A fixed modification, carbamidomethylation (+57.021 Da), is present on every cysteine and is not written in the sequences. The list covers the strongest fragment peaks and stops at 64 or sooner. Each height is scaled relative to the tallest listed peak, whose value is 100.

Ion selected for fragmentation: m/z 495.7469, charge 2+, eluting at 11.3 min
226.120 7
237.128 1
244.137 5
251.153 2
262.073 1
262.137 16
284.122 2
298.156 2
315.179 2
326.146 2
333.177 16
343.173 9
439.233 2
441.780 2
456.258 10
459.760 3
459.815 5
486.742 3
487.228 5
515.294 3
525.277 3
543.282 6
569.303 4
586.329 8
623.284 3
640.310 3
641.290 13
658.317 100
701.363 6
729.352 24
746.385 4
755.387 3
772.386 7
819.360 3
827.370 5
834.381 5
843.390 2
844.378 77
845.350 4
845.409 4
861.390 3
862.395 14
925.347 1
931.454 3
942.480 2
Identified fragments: 262.137 -> y2; 333.177 -> y3; 834.381 -> y8; 343.173 -> b3; 456.258 -> b4; 543.282 -> b5; 658.317 -> b6; 729.352 -> b7; 844.378 -> b8; 326.146 -> b3-NH3; 439.233 -> b4-NH3; 525.277 -> b5-H2O; 640.310 -> b6-H2O; 641.290 -> b6-NH3; 315.179 -> a3; 515.294 -> a5; 486.742 -> parent-H2O++; 487.228 -> parent-NH3++
Putative IDs:
1. RGELSDADK 99%
Modifications: none; Monoisotopic mass: 989.4778 Da; Error: +1.5 ppm; Backbone bonds with an ion: 7 of 8; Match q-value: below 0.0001; Neutral mass: 989.479 Da; Order not fixed by the main ion series: G2-E3

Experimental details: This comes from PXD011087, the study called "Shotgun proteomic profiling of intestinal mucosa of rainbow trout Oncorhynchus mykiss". Taxon: Oncorhynchus mykiss. Sample details: material: posterior intestinal mucosa; treatment: Yersinia ruckeri biotype 2 (A7959-11) bath exposure; time: 3 days post exposure; extract: FASP tryptic digest. The proteins had been digested by trypsin. Instrument: TripleTOF 5600.